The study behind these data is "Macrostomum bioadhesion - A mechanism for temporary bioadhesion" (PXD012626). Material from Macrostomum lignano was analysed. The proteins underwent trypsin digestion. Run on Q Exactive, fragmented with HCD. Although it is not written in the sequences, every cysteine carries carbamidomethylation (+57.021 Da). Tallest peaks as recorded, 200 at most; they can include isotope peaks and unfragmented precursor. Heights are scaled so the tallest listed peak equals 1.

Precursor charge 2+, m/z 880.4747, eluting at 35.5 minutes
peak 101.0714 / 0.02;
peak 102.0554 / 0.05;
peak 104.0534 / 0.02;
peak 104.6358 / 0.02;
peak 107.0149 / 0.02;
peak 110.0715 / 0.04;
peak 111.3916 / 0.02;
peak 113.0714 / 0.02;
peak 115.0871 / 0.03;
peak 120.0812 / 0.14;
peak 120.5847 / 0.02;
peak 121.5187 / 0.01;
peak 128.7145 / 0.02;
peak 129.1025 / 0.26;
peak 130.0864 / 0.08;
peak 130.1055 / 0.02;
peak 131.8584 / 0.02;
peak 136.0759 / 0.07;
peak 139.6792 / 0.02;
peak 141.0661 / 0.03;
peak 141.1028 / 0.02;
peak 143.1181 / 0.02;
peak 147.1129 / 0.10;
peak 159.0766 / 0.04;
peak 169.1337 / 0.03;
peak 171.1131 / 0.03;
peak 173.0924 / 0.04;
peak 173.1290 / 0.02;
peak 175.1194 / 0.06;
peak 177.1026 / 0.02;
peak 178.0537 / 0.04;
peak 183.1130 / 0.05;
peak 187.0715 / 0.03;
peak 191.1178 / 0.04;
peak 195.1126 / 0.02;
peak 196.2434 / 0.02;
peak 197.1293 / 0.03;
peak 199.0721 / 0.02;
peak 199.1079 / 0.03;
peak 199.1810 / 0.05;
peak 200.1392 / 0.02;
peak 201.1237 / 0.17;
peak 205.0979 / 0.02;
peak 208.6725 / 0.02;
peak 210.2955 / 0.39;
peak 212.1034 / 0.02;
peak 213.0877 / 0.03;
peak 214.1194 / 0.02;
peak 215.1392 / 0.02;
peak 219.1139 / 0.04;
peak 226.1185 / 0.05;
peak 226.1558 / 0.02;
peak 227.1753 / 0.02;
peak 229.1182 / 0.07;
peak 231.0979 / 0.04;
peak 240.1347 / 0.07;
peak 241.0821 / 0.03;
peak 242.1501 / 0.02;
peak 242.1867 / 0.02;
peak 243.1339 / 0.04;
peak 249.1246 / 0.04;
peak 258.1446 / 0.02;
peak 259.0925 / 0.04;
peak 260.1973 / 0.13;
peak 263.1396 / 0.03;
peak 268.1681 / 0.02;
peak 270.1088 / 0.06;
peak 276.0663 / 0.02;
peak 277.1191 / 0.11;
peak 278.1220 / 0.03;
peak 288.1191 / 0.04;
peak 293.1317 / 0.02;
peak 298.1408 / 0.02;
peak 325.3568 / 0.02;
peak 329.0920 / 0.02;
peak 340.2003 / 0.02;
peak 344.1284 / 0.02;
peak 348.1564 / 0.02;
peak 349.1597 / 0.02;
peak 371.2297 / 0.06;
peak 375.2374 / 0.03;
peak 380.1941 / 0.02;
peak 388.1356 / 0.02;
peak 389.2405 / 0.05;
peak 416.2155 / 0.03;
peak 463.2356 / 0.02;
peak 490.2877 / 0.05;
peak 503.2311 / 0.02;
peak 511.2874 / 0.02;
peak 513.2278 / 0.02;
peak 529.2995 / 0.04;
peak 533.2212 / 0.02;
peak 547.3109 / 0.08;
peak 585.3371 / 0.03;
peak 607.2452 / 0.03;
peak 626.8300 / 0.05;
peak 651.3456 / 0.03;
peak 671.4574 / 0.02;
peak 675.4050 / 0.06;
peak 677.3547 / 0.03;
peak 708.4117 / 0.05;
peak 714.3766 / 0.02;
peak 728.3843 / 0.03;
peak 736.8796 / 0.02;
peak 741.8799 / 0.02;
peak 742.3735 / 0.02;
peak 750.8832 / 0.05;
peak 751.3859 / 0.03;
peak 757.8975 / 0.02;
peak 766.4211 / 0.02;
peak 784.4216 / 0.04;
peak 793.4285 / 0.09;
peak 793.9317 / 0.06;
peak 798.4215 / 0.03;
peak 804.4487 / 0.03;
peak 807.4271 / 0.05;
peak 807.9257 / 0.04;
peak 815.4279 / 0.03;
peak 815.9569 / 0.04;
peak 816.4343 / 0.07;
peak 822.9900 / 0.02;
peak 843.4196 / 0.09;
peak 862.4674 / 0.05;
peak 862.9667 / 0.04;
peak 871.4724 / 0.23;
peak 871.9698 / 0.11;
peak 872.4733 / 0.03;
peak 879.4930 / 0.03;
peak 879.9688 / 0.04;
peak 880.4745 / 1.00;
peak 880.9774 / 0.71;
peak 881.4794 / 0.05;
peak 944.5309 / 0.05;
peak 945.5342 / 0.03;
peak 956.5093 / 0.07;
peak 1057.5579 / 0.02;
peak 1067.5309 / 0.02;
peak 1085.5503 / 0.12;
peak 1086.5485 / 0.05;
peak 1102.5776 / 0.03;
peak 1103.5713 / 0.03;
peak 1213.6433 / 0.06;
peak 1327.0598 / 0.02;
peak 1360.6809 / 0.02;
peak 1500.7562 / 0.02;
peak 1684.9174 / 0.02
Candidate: EVSLREEIEKGTELK (0.99)
Modifications: none
Molecular formula: C75H130N20O28
Error: -0.8 ppm
Intensity explained: 56%
Cleavages seen: 12 of 14
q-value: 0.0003
Observed mass: 1758.935 Da
Peak annotations:
102.0554 → a1
129.1025 → y1-H2O
130.0864 → y1-NH3
130.1055 → y1-H2O 13C
147.1129 → y1
201.1237 → a2
229.1182 → b2
242.1867 → y2-H2O
260.1973 → y2
270.1088 → int(GTE-H2O)
288.1191 → int(GTE)
298.1408 → b3-H2O
371.2297 → y3-H2O
389.2405 → y3
416.2155 → int(EKGT)
490.2877 → y4
529.2995 → y5-H2O
547.3109 → y5
585.3371 → b5
626.8300 → b11-H2O 2+
675.4050 → y6
677.3547 → b12-H2O 2+
714.3766 → b6
741.8799 → b13-H2O 2+
742.3735 → b13-NH3 2+
750.8832 → b13 2+
751.3859 → b13 2+ 13C
766.4211 → y13 2+
798.4215 → b14-H2O 2+
804.4487 → y7
807.4271 → b14 2+
807.9257 → b14 2+ 13C
815.4279 → a7
815.9569 → y14 2+
843.4196 → b7
871.4724 → prec-H2O 2+
871.9698 → prec-H2O 2+ 13C
872.4733 → prec-H2O 2+ 13C2
880.4745 → prec 2+
880.9774 → prec 2+ 13C
881.4794 → prec 2+ 13C2
956.5093 → b8
1057.5579 → a9
1067.5309 → b9-H2O
1085.5503 → b9
1086.5485 → b9 13C
1213.6433 → b10
1500.7562 → b13